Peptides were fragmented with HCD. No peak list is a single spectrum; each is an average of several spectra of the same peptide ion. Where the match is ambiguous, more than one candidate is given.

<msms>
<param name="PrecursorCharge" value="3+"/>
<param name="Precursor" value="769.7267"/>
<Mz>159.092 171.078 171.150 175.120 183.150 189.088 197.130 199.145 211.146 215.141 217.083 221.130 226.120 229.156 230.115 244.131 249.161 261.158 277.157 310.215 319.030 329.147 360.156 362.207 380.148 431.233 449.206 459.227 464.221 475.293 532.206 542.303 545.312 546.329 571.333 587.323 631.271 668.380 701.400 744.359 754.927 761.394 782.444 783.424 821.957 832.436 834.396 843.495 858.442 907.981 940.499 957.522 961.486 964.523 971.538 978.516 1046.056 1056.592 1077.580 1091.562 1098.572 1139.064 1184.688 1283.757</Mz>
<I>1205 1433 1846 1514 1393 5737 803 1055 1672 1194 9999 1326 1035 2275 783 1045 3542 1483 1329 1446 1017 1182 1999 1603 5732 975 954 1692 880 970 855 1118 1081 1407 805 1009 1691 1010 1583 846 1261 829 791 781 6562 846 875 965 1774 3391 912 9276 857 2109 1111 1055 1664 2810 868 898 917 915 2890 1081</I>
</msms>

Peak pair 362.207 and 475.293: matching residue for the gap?
The spacing comes out at 113.086. That corresponds to leucine or isoleucine (L/I), residue mass 113.084.

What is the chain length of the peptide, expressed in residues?
20 residues in total.

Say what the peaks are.
y2	261.16
y3	362.21
y4	475.29
y5	546.33
y8	957.52
y9	1056.59
y10	1184.69
y11	1283.76
y14++	821.96
y16++	907.98
y17++	964.52
y18++	1046.06
b2	217.08
b3	380.15
y2-NH3	244.13
y8-NH3	940.50
a2	189.09
int VP	197.13
int LT	215.14
int YL-CO	249.16
int YL	277.16
int PDF	360.16
int YLGD	449.21
int PDFV	459.23
int PDFVK	587.32
W immonium	159.09

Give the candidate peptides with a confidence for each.
- SEYLGDPDFVKVPWQALTNK	very high, 99%

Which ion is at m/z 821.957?
Identity of m/z 821.957: y14++ - the last 14 residues (PDFVKVPWQALTNK), charge 2+.

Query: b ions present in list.
b2 and b3.

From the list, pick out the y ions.
y2, y3, y4, y5, y8, y9, y10, y11, y14, y16, y17 and y18.

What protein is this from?
Glutathione hydrolase proenzyme (ggt, P18956), residues 338 to 357.